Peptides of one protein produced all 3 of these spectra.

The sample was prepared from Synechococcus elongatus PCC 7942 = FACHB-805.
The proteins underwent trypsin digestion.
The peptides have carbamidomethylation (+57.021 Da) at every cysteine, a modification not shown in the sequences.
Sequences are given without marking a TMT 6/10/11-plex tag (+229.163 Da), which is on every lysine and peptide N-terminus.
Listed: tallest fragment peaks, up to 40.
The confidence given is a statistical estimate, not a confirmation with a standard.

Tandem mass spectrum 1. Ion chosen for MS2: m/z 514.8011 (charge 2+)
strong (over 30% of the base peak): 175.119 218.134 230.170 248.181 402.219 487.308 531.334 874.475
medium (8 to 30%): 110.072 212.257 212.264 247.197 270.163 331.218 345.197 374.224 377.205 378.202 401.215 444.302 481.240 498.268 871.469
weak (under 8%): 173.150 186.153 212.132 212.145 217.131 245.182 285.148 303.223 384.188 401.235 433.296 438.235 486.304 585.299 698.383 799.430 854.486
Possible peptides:
1. TISPPER (99%)
Fragment assignments: y1+ = 175.119; intact tag = 230.170; a1+ = 303.223; b1+ = 331.218; y3-NH3+ = 384.188; y3+ = 401.215; b2+ = 444.302; y4-NH3+ = 481.240; y4+ = 498.268; b3+ = 531.334; y5+ = 585.299; y6+ = 698.383; b6+ = 854.486

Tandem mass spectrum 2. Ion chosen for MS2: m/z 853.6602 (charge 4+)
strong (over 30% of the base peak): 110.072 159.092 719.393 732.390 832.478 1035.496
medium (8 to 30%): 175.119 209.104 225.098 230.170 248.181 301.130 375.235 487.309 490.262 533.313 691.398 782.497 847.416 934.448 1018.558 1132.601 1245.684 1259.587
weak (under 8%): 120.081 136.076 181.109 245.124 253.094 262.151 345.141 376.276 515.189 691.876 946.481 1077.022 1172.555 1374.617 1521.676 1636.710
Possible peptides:
1. TTTWIWNLHANAHDFDSHTSDLEDISR (99%)
Fragment assignments: H immonium = 110.072; F immonium = 120.081; W immonium = 159.092; y1+ = 175.119; internal-HA-CO = 181.109; internal-HA = 209.104; internal-SH = 225.098; intact tag = 230.170; y2-NH3+ = 245.124; internal-HD = 253.094; y2+ = 262.151; internal-WN = 301.130; y3+ = 375.235; y4+ = 490.262; internal-HDFD = 515.189; b3+ = 533.313; a4+ = 691.398; b9++ = 691.876; b4+ = 719.393; y6+ = 732.390; b5+ = 832.478; y7+ = 847.416; y8+ = 934.448; b6+ = 1018.558; y9+ = 1035.496; b16++ = 1077.022; b7+ = 1132.601; y10+ = 1172.555; b8+ = 1245.684; y11+ = 1259.587; y12+ = 1374.617; y13+ = 1521.676; y14+ = 1636.710

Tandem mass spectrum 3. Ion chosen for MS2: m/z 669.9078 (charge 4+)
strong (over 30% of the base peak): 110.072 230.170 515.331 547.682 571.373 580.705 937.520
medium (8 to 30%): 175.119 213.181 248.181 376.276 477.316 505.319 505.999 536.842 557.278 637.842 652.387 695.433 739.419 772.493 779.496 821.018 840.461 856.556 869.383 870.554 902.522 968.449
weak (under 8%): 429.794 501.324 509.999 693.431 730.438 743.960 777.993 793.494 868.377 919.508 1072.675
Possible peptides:
1. VKATVDKNPVPTSFEK (99%)
Fragment assignments: intact tag = 230.170; y1+ = 376.276; b4++ = 429.794; b7+++ = 477.316; y2+ = 505.319; b8+++ = 515.331; b6++ = 536.842; b9+++ = 547.682; b10+++ = 580.705; y3+ = 652.387; y4+ = 739.419; b8++ = 772.493; b9++ = 821.018; y5+ = 840.461; b10++ = 870.554; y6-H2O+ = 919.508; y6+ = 937.520; b6+ = 1072.675

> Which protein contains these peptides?
Photosystem I P700 chlorophyll a apoprotein A1 (psaA, Q31LJ0).

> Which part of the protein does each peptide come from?
TISPPER (2-8), VKATVDKNPVPTSFEK (12-27), TTTWIWNLHANAHDFDSHTSDLEDISR (44-70).

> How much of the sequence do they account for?
7% of the protein: 50 of 763 residues.